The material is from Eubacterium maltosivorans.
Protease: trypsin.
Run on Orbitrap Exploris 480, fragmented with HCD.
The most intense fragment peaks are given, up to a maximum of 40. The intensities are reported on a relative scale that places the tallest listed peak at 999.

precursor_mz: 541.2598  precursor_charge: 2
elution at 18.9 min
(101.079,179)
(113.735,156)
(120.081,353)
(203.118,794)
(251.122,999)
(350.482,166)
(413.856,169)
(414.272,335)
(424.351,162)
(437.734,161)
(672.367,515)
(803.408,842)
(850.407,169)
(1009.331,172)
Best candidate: FMMGSNPGLK (prob. 0.90)
Modified residues: none
Mass error: -4.2 ppm
Protein: Alpha-1,4 glucan phosphorylase (CPZ25_008415, A0A4P9C7E7)
Taxon: Eubacterium maltosivorans
Observed mass: 1080.505 Da
Residues whose order the peaks leave open: F1-M2, G4-N6, P7-K10
Peak identities: {"Imm-F": 120.081, "a2": 251.122, "y4": 414.272, "y7": 672.367, "y8": 803.408}